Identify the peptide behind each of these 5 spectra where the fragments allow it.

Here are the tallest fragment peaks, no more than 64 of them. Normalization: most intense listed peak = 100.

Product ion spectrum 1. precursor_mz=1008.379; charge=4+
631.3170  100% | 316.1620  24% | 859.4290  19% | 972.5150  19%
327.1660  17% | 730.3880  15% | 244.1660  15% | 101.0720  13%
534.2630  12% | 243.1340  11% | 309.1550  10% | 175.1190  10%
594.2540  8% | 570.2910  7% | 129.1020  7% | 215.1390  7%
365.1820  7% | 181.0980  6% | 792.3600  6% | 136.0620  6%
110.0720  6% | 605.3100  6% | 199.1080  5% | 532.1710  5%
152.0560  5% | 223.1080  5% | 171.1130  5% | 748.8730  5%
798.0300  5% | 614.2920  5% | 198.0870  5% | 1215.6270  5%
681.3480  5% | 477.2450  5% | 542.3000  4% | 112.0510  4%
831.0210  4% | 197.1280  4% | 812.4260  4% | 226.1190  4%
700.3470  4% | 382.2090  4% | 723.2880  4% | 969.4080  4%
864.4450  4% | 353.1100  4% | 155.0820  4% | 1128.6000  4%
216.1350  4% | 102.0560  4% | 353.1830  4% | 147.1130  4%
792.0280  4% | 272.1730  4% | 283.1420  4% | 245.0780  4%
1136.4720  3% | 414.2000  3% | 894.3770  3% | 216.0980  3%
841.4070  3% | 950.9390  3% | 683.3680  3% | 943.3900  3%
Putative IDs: {"ELQS[Phospho]GDEMDDDDES[Phospho]DDETDGEPTQSGVIEVPGGASSR as its M+2 isotope": 0.30, "ELQS[Phospho]GDEMDDDDESDDET[Phospho]DGEPTQSGVIEVPGGASSR as its M+2 isotope": 0.15, "ELQSGDEMDDDDES[Phospho]DDET[Phospho]DGEPTQSGVIEVPGGASSR as its M+2 isotope": 0.10, "ELQS[Phospho]GDEMDDDDESDDETDGEPT[Phospho]QSGVIEVPGGASSR as its M+2 isotope": 0.10, "another sequence or form": 0.35}
Precursor neutral mass: 4029.487 Da (M+2 peak)
Marked peaks, assuming the first:
631.3170  100% y7 | 316.1620  24% y7^2 | 859.4290  19% y9 | 972.5150  19% y10
327.1660  17% int PTQ | 730.3880  15% y8 | 244.1660  15% unknown | 101.0720  13% Q immonium
534.2630  12% y6 | 243.1340  11% b2 | 309.1550  10% int PTQ-H2O | 175.1190  10% y1
594.2540  8% unknown | 570.2910  7% int PTQSGV | 129.1020  7% unknown | 215.1390  7% a2
365.1820  7% unknown | 181.0980  6% int PT-H2O | 792.3600  6% unknown | 136.0620  6% unknown
110.0720  6% unknown | 605.3100  6% unknown | 199.1080  5% int PT | 532.1710  5% unknown
152.0560  5% unknown | 223.1080  5% unknown | 171.1130  5% int PT-CO | 748.8730  5% unknown
798.0300  5% unknown | 614.2920  5% y7-NH3 | 198.0870  5% int QS-H2O | 1215.6270  5% y13
681.3480  5% unknown | 477.2450  5% y5 | 542.3000  4% unknown | 112.0510  4% unknown
831.0210  4% unknown | 197.1280  4% int VP | 812.4260  4% unknown | 226.1190  4% unknown
700.3470  4% unknown | 382.2090  4% unknown | 723.2880  4% unknown | 969.4080  4% unknown
864.4450  4% y18^2 | 353.1100  4% unknown | 155.0820  4% int PG | 1128.6000  4% y12
216.1350  4% unknown | 102.0560  4% a1 | 353.1830  4% b3-H2O | 147.1130  4% unknown
792.0280  4% unknown | 272.1730  4% unknown | 283.1420  4% int PGGA | 245.0780  4% int DE
1136.4720  3% unknown | 414.2000  3% int PTQS | 894.3770  3% unknown | 216.0980  3% int QS
841.4070  3% y9-H2O | 950.9390  3% unknown | 683.3680  3% unknown | 943.3900  3% unknown

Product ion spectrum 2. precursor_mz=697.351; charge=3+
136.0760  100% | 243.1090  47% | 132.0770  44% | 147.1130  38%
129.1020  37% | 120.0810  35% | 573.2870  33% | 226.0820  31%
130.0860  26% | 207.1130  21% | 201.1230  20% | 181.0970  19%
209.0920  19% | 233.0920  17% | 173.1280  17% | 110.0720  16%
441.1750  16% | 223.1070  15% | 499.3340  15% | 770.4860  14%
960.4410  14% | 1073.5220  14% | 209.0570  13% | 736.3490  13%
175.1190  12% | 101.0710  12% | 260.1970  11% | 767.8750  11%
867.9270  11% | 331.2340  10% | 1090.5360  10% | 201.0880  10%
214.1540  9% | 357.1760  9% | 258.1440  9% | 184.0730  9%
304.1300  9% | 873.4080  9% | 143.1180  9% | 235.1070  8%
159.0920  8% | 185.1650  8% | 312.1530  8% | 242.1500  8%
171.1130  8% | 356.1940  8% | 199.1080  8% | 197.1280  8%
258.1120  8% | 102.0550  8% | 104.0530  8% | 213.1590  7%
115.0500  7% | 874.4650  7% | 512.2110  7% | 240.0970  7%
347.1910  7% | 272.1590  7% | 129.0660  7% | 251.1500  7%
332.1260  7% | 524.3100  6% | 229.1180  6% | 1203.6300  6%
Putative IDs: {"NQISLAEMITDRDEE[Methyl]ALK": 0.25, "NQISLAEMITDRDE[Methyl]EALK": 0.25, "NQISLAEMITDR[Methyl]DEEALK": 0.20, "NQISLAEMITDRD[Methyl]EEALK": 0.10}
Precursor neutral mass: 2089.031 Da
Marked peaks, assuming the first:
136.0760  100% unknown | 243.1090  47% b2 | 132.0770  44% unknown | 147.1130  38% y1
129.1020  37% y1-H2O | 120.0810  35% unknown | 573.2870  33% unknown | 226.0820  31% b2-NH3
130.0860  26% y1-NH3 | 207.1130  21% unknown | 201.1230  20% unknown | 181.0970  19% unknown
209.0920  19% unknown | 233.0920  17% unknown | 173.1280  17% unknown | 110.0720  16% unknown
441.1750  16% unknown | 223.1070  15% unknown | 499.3340  15% unknown | 770.4860  14% unknown
960.4410  14% unknown | 1073.5220  14% unknown | 209.0570  13% unknown | 736.3490  13% unknown
175.1190  12% unknown | 101.0710  12% Q immonium | 260.1970  11% y2 | 767.8750  11% y13^2
867.9270  11% y15^2 | 331.2340  10% y3 | 1090.5360  10% y9 | 201.0880  10% unknown
214.1540  9% unknown | 357.1760  9% unknown | 258.1440  9% unknown | 184.0730  9% unknown
304.1300  9% unknown | 873.4080  9% unknown | 143.1180  9% unknown | 235.1070  8% unknown
159.0920  8% unknown | 185.1650  8% unknown | 312.1530  8% unknown | 242.1500  8% unknown
171.1130  8% unknown | 356.1940  8% b3 | 199.1080  8% unknown | 197.1280  8% unknown
258.1120  8% unknown | 102.0550  8% E immonium | 104.0530  8% M immonium | 213.1590  7% unknown
115.0500  7% unknown | 874.4650  7% y7 | 512.2110  7% unknown | 240.0970  7% unknown
347.1910  7% unknown | 272.1590  7% int SLA | 129.0660  7% unknown | 251.1500  7% unknown
332.1260  7% int AEM | 524.3100  6% unknown | 229.1180  6% unknown | 1203.6300  6% y10

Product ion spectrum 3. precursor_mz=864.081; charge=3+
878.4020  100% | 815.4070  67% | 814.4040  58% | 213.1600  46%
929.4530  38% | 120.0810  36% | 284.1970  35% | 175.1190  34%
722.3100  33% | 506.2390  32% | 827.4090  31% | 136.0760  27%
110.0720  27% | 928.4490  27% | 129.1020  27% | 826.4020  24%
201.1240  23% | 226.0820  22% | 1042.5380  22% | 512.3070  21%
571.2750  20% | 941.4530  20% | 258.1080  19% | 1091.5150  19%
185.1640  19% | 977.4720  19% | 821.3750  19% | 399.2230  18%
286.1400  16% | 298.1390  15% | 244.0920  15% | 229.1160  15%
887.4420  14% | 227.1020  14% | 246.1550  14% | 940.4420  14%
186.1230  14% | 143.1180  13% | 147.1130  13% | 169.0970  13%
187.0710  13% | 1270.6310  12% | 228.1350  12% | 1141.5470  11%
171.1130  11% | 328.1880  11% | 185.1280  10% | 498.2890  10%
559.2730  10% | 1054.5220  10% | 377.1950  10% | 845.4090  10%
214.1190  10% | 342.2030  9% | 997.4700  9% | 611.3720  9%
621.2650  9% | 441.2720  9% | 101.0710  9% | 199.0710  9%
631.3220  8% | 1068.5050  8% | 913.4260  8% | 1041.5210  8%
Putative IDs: {"ENPEAIHTTYIDINVGVTDEMAR as its M+2 isotope": 0.98}
Precursor neutral mass: 2589.221 Da (M+2 peak)
Marked peaks:
878.4020  100% y8 | 815.4070  67% unknown | 814.4040  58% unknown | 213.1600  46% unknown
929.4530  38% unknown | 120.0810  36% unknown | 284.1970  35% unknown | 175.1190  34% y1
722.3100  33% y6 | 506.2390  32% y4 | 827.4090  31% unknown | 136.0760  27% Y immonium
110.0720  27% H immonium | 928.4490  27% unknown | 129.1020  27% unknown | 826.4020  24% unknown
201.1240  23% unknown | 226.0820  22% b2-H2O | 1042.5380  22% unknown | 512.3070  21% unknown
571.2750  20% unknown | 941.4530  20% unknown | 258.1080  19% unknown | 1091.5150  19% y10
185.1640  19% unknown | 977.4720  19% y9 | 821.3750  19% y7 | 399.2230  18% unknown
286.1400  16% unknown | 298.1390  15% int PEA | 244.0920  15% b2 | 229.1160  15% unknown
887.4420  14% unknown | 227.1020  14% unknown | 246.1550  14% y2 | 940.4420  14% unknown
186.1230  14% unknown | 143.1180  13% unknown | 147.1130  13% unknown | 169.0970  13% unknown
187.0710  13% unknown | 1270.6310  12% unknown | 228.1350  12% unknown | 1141.5470  11% unknown
171.1130  11% unknown | 328.1880  11% unknown | 185.1280  10% unknown | 498.2890  10% unknown
559.2730  10% unknown | 1054.5220  10% unknown | 377.1950  10% y3 | 845.4090  10% unknown
214.1190  10% unknown | 342.2030  9% int IDI | 997.4700  9% unknown | 611.3720  9% unknown
621.2650  9% y5 | 441.2720  9% unknown | 101.0710  9% unknown | 199.0710  9% unknown
631.3220  8% unknown | 1068.5050  8% unknown | 913.4260  8% unknown | 1041.5210  8% unknown

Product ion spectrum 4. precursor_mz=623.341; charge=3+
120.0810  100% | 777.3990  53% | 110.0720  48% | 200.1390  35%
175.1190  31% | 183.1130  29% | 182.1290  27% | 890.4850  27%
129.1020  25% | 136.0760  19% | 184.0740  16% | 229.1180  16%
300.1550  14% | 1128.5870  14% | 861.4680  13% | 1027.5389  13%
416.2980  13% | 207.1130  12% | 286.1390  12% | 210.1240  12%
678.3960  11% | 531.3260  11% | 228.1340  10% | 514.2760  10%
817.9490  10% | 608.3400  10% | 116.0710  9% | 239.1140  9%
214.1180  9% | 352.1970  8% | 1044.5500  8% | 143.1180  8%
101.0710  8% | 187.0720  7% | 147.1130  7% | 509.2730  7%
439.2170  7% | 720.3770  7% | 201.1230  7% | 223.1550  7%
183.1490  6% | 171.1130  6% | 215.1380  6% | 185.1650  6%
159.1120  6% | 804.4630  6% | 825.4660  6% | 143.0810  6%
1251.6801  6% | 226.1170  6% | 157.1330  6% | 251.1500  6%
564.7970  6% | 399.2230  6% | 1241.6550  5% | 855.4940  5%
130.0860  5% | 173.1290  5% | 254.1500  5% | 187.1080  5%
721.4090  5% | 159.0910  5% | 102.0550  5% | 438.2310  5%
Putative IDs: {"QVIDAVITHIGNFAVNR as its M+1 isotope": 0.99}
Precursor neutral mass: 1867.001 Da (M+1 peak)
Marked peaks:
120.0810  100% F immonium | 777.3990  53% y7 | 110.0720  48% H immonium | 200.1390  35% a2
175.1190  31% y1 | 183.1130  29% unknown | 182.1290  27% unknown | 890.4850  27% y8
129.1020  25% unknown | 136.0760  19% unknown | 184.0740  16% unknown | 229.1180  16% int ID
300.1550  14% int IDA | 1128.5870  14% y10 | 861.4680  13% y16-NH3^2 | 1027.5389  13% y9
416.2980  13% unknown | 207.1130  12% unknown | 286.1390  12% int DAV | 210.1240  12% b2-H2O
678.3960  11% unknown | 531.3260  11% unknown | 228.1340  10% b2 | 514.2760  10% y9^2
817.9490  10% unknown | 608.3400  10% b6-H2O | 116.0710  9% unknown | 239.1140  9% int TH
214.1180  9% int VN | 352.1970  8% int ITH | 1044.5500  8% unknown | 143.1180  8% int AV-CO
101.0710  8% a1 | 187.0720  7% int DA | 147.1130  7% unknown | 509.2730  7% b5-H2O
439.2170  7% b4-NH3 | 720.3770  7% y6 | 201.1230  7% int ID-CO | 223.1550  7% int HI-CO
183.1490  6% unknown | 171.1130  6% int AV | 215.1380  6% int IT | 185.1650  6% unknown
159.1120  6% unknown | 804.4630  6% unknown | 825.4660  6% unknown | 143.0810  6% unknown
1251.6801  6% unknown | 226.1170  6% unknown | 157.1330  6% unknown | 251.1500  6% int HI
564.7970  6% y10^2 | 399.2230  6% int VIDA | 1241.6550  5% unknown | 855.4940  5% unknown
130.0860  5% unknown | 173.1290  5% unknown | 254.1500  5% unknown | 187.1080  5% unknown
721.4090  5% unknown | 159.0910  5% unknown | 102.0550  5% unknown | 438.2310  5% b4-H2O

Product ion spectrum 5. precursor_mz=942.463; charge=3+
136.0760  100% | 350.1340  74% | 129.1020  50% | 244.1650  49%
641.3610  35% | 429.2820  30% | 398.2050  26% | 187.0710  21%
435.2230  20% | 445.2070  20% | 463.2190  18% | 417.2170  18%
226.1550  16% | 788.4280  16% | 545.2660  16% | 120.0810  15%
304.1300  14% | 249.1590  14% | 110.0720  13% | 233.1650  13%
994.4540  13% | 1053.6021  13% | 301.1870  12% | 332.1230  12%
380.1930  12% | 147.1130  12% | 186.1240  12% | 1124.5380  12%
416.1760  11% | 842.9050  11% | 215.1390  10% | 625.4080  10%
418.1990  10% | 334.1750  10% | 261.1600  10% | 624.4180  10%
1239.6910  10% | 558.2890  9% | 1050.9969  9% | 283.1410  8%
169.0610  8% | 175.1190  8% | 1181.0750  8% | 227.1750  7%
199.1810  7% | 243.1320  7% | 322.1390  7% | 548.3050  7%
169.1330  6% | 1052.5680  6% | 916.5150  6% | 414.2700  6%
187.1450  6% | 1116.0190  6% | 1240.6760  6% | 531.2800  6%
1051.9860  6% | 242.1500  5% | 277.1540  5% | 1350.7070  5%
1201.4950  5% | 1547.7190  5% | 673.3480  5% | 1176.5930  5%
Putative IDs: {"EGYILFITSDHGNAEEMKFPDGKPK as its M+2 isotope": 0.99}
Precursor neutral mass: 2824.367 Da (M+2 peak)
Marked peaks:
136.0760  100% Y immonium | 350.1340  74% b3 | 129.1020  50% y1-H2O | 244.1650  49% y2
641.3610  35% y6 | 429.2820  30% y4 | 398.2050  26% int PDGK | 187.0710  21% b2
435.2230  20% a4 | 445.2070  20% b4-H2O | 463.2190  18% b4 | 417.2170  18% unknown
226.1550  16% y2-H2O | 788.4280  16% y7 | 545.2660  16% unknown | 120.0810  15% F immonium
304.1300  14% unknown | 249.1590  14% int YI-CO | 110.0720  13% H immonium | 233.1650  13% int LF-CO
994.4540  13% y18^2 | 1053.6021  13% unknown | 301.1870  12% unknown | 332.1230  12% b3-H2O
380.1930  12% unknown | 147.1130  12% y1 | 186.1240  12% int GK | 1124.5380  12% y20^2
416.1760  11% unknown | 842.9050  11% y15^2 | 215.1390  10% int IT | 625.4080  10% unknown
418.1990  10% unknown | 334.1750  10% int GYI | 261.1600  10% int LF | 624.4180  10% unknown
1239.6910  10% unknown | 558.2890  9% b5-H2O | 1050.9969  9% y19^2 | 283.1410  8% unknown
169.0610  8% b2-H2O | 175.1190  8% unknown | 1181.0750  8% y21^2 | 227.1750  7% int IL
199.1810  7% int IL-CO | 243.1320  7% unknown | 322.1390  7% a3 | 548.3050  7% unknown
169.1330  6% unknown | 1052.5680  6% unknown | 916.5150  6% y8 | 414.2700  6% unknown
187.1450  6% int IT-CO | 1116.0190  6% y20-NH3^2 | 1240.6760  6% unknown | 531.2800  6% unknown
1051.9860  6% unknown | 242.1500  5% unknown | 277.1540  5% int YI | 1350.7070  5% unknown
1201.4950  5% unknown | 1547.7190  5% unknown | 673.3480  5% unknown | 1176.5930  5% y10

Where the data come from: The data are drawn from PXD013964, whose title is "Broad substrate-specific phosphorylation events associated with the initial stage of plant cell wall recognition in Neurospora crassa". The sample was sourced from Neurospora crassa. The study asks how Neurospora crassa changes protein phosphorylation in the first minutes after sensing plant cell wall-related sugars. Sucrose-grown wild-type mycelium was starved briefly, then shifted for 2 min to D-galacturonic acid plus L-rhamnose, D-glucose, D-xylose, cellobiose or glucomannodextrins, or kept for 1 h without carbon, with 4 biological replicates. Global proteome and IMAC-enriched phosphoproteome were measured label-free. The peptides come from proteins digested with trypsin. Source instrument: Q Exactive.